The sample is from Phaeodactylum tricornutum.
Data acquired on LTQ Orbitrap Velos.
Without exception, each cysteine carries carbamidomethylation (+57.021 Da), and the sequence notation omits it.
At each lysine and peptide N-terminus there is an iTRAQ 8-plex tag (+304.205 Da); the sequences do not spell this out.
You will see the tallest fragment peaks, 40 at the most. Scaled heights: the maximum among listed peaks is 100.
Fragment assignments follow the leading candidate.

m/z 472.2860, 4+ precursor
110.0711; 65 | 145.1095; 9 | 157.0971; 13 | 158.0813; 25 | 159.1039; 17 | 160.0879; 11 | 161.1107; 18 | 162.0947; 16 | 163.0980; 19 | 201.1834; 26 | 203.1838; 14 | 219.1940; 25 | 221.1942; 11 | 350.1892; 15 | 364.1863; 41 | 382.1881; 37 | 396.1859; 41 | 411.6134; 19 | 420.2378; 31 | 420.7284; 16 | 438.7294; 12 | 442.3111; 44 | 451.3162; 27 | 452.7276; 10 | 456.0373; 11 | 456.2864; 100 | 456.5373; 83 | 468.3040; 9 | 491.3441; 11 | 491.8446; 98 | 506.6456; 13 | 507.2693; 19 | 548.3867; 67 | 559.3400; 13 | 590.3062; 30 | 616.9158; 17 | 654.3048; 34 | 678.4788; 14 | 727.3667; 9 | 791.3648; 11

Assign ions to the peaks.
y1 +K 451.32, y2²⁺ +K 442.31, y3²⁺ +V 491.84, y4²⁺ +L 548.39, y5²⁺ +H 616.92, y5³⁺ 411.61, b1 +D 420.24, b2 +S 507.27, b3 +M[+15.9949] 654.30, b4 +H 791.36, b4²⁺ 396.19, b5²⁺ +L 452.73, b3-CH4SO 590.31, b4-CH4SO 727.37, p-CH4SO⁴⁺ 456.29, imm. H 110.07, p-CH4SO⁴⁺ isotope 456.54

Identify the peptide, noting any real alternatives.
- DSM[+15.9949]HLVKK	near certain

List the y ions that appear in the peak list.
y1, y2, y3, y4 and y5.